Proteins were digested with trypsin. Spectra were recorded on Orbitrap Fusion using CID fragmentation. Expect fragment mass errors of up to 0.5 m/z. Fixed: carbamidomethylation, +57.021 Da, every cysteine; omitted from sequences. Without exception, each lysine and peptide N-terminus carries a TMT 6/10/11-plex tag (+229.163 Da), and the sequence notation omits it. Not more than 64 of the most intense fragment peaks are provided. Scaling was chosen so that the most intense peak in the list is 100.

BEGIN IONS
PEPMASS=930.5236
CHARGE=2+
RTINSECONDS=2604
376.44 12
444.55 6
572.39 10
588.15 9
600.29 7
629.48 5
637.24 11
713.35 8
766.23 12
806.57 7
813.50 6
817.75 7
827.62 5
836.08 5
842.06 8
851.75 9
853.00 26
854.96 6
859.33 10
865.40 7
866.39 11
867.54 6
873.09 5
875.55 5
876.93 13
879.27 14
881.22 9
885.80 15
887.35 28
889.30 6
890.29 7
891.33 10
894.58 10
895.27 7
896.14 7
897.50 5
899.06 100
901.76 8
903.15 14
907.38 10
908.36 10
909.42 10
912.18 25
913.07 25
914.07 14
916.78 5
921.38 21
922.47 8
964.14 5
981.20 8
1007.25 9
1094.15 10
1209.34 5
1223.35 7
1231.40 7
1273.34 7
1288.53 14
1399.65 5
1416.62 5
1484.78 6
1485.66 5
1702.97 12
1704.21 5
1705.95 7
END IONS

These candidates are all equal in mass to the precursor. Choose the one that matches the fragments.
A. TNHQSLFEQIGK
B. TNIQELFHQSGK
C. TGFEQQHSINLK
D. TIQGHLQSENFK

Pick D, TIQGHLQSENFK.

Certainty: 99%
Assigned peaks:
  853.00 y5
  921.38 p-H2O++
  1288.53 y9
  879.27 b6
  766.23 y4 or b5
  637.24 y3
  572.39 b3
  1094.15 y7 or b8
  1007.25 b7
  981.20 y6
  1231.40 y8
  1223.35 b9
  1484.78 b11
  1416.62 y10
  1399.65 y10-NH3
  1485.66 b11 M+1